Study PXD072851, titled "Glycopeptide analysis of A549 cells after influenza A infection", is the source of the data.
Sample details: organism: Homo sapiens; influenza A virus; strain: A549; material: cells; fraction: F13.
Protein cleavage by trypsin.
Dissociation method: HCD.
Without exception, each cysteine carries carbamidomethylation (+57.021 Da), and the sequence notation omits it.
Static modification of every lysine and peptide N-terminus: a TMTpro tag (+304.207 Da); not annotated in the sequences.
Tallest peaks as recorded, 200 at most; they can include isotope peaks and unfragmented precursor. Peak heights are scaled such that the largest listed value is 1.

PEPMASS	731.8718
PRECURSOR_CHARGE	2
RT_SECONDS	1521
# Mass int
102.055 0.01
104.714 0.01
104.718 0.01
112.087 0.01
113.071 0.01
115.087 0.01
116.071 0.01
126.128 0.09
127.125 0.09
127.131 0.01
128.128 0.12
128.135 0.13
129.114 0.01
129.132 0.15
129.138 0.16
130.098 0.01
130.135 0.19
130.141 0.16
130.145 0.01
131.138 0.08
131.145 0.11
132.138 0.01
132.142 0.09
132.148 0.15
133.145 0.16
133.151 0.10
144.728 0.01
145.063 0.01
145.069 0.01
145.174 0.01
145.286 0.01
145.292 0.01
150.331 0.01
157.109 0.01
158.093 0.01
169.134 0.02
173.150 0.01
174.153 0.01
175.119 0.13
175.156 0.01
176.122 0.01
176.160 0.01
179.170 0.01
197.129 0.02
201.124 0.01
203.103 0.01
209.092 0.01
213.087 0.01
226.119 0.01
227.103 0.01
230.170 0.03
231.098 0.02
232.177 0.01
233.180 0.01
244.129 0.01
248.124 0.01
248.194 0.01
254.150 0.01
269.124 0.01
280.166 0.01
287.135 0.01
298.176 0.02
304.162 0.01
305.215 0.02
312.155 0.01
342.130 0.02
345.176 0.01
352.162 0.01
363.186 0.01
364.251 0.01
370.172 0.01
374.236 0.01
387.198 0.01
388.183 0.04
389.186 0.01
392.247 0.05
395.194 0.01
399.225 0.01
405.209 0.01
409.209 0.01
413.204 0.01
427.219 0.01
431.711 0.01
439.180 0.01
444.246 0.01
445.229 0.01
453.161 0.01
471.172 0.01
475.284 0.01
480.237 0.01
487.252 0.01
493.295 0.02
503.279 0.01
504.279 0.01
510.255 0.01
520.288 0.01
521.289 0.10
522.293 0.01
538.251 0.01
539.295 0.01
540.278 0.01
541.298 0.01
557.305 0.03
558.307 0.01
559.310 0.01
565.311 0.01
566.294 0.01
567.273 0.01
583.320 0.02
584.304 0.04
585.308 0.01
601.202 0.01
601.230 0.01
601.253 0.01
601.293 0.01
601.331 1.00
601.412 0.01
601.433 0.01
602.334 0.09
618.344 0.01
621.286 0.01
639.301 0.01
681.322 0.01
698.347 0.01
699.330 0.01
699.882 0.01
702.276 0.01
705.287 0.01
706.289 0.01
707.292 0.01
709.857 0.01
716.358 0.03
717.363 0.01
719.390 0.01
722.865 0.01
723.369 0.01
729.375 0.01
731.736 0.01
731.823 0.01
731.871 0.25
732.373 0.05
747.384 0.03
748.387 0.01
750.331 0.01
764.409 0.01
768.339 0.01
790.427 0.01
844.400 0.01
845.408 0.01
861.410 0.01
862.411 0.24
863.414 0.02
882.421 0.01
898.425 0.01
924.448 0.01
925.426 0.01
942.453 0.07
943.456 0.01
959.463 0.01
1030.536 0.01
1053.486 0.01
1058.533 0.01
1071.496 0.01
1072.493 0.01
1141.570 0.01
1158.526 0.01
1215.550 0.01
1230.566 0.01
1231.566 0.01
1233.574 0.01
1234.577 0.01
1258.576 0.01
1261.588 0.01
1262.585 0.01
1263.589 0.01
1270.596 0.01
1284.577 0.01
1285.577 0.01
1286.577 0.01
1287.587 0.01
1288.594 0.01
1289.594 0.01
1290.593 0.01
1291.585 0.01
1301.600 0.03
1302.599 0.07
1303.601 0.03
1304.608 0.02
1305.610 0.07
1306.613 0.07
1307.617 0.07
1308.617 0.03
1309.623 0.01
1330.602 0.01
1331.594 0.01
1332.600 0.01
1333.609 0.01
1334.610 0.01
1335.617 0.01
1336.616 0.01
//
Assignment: SEPEDPVTER (confidence 99%)
Calculated monoisotopic mass: 1461.7272 Da
Bond coverage: 9 of 9
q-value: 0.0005
Precursor neutral mass: 1461.729 Da
Stretches of unproven order: none
What each peak is: 601.331 y5 | 731.871 precursor++ | 862.411 b5 | 130.135 reporter | 129.138 reporter | 133.145 reporter | 130.141 reporter | 132.148 reporter | 129.132 reporter | 175.119 y1 | 128.135 reporter | 128.128 reporter | 131.145 reporter | 521.289 b2 | 133.151 reporter | 132.142 reporter | 602.334 y5 isotope | 127.125 reporter | 126.128 reporter | 131.138 reporter | 942.453 y8 | 732.373 precursor++ isotope | 392.247 b1 | 584.304 y5-NH3 | 388.183 y3-NH3 | 747.384 b4 | 716.358 y6 | 493.295 a2 | 342.130 int PED | 863.414 b5 isotope | 231.098 int TE | 583.320 y5-H2O | 305.215 whole tag | 169.134 int PV-CO | 197.129 int PV | 298.176 int PVT | 158.093 y1-NH3 | 304.162 y2 | 844.400 b5-H2O | 943.456 y8 isotope | 405.209 y3 | 427.219 int PVTE | 1058.533 b7 | 112.087 Imm-R-NH3 | 127.131 reporter | 503.279 b2-H2O | 1071.496 y9 | 280.166 int PVT-H2O | 203.103 int TE-CO | 287.135 y2-NH3 | 699.330 y6-NH3 | 364.251 a1 | 719.390 a4 | 722.865 precursor-H2O++ | 538.251 int PEDPV | 925.426 y8-NH3 | 1030.536 a7 | 698.347 y6-H2O | 157.109 y1-H2O | 504.279 b2-H2O isotope | 227.103 int EP | 585.308 y5-NH3 isotope | 522.293 b2 isotope | 487.252 y4-NH3 | 959.463 b6 | 312.155 int DPV | 618.344 b3 | 130.145 reporter | 213.087 int DP | 1053.486 y9-H2O | 176.122 y1 isotope | 639.301 int PEDPVT | 845.408 b5-H2O isotope | 717.363 y6 isotope | 439.180 int PEDP | 471.172 int EPED | 201.124 int VT | 132.138 reporter | 387.198 y3-H2O | 1141.570 b8-H2O | 924.448 y8-H2O | 129.114 Imm-R | 723.369 precursor-H2O++ isotope | 1072.493 y9 isotope | 748.387 b4 isotope | 729.375 b4-H2O | 413.204 int DPVT | 209.092 int EP-H2O | 102.055 Imm-E | 389.186 y3-NH3 isotope